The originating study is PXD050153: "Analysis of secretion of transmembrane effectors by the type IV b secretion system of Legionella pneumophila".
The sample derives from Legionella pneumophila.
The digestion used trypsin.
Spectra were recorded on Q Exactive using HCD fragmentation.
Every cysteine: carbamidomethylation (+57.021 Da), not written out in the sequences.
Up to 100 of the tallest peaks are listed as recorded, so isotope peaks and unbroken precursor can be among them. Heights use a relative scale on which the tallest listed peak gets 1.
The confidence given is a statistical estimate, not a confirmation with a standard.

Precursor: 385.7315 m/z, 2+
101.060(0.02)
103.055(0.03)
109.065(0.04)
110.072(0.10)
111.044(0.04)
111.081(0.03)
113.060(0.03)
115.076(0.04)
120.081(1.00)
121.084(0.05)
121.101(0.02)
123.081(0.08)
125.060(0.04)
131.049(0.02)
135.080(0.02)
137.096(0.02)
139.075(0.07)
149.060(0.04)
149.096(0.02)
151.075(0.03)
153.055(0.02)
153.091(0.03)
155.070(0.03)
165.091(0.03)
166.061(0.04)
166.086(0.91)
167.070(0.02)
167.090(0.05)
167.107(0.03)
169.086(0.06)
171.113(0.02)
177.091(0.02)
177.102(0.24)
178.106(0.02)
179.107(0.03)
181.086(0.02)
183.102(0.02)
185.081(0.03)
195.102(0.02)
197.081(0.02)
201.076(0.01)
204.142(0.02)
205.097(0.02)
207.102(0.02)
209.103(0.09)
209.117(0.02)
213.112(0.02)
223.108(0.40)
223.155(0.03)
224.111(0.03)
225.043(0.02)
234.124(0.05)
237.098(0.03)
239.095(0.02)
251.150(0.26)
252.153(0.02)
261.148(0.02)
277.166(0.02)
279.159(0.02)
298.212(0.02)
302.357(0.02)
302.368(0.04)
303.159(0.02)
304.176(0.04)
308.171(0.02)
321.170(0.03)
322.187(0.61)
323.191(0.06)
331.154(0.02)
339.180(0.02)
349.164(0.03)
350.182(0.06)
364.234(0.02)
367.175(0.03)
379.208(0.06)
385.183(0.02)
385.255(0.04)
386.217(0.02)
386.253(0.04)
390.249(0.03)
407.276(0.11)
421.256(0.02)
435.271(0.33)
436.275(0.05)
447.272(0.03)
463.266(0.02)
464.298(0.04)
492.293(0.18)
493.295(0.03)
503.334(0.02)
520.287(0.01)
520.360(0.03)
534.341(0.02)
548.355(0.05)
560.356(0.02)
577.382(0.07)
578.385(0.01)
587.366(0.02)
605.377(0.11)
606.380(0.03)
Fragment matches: y1 +F 166.086; y2 +G 223.108; b2 +LH 251.150; b3 +A 322.187; b4 +I 435.271; b5 +L 548.355; b6 +G 605.377; y2-18 205.097; b3-18 304.176; b6-18 587.366; a2 223.155; a4 407.276; a5 520.360; a6 577.382; int(LG) 171.113; int(HA) 209.103; int(AIL) 298.212; H immonium 110.072; F immonium 120.081; F immonium 13C 121.084; y1 13C 167.090; y2 13C 224.111; b2 13C 252.153; b3 13C 323.191; b4 13C 436.275; a6 13C 578.385; b6 13C 606.380
Ranked matches:
1) LHAILGF (0.95)
Modifications: none | Molecular formula: C38H59N9O8 | Calculated monoisotopic mass: 769.4487 Da | Error: -0.3 ppm | Explained intensity: 65% | Bonds covered: 5 of 6 | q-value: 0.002 | Measured neutral mass: 769.448 Da | Termini: one end was not made by the enzyme | Order not fixed by the main ion series: L1-H2